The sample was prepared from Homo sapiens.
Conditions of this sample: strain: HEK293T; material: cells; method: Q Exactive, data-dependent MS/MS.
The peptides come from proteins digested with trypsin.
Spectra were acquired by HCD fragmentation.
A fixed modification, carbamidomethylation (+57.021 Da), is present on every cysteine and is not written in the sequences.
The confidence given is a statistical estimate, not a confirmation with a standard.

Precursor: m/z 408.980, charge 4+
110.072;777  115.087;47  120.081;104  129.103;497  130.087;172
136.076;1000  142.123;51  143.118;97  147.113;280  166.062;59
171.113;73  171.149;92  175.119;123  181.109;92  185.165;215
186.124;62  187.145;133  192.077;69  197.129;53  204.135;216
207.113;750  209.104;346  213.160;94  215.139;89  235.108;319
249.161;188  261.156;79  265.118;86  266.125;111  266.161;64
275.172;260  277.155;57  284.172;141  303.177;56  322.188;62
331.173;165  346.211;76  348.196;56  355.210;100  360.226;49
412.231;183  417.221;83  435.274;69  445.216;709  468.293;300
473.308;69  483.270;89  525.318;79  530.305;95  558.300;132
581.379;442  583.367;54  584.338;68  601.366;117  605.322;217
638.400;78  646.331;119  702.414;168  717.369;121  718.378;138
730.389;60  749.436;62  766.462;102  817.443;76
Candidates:
1. RSSNLTAHQIIHAGK - very high, 99%
Calculated mass: 1631.8856 Da
Intensity explained: 40%
Taxon: Homo sapiens
Precursor neutral mass: 1631.891 Da
Order not fixed by the main ion series: R1-S2, T6-A7
Matched peaks:
  110.072 imm(H)
  129.103 y(1)-18
  130.087 y(1)-17
  147.113 y(1)
  186.124 y(2)-18
  204.135 y(2)
  266.125 int(HAG)
  275.172 y(3)
  303.177 a(3)
  322.188 int(IHA)
  331.173 b(3)
  348.196 y(13)^4+
  412.231 y(4)
  417.221 a(4)
  435.274 int(IIHA)
  445.216 b(4)
  525.318 y(5)
  530.305 a(5)
  558.300 b(5)
  638.400 y(6)
  730.389 b(7)
  749.436 y(7)-17
  766.462 y(7)
Probable second peptide in the scan: KYIVAYHAAGK (3+, m/z 407.57): y(4) 346.211, y(5) 483.270, y(6) 646.331, y(7) 717.369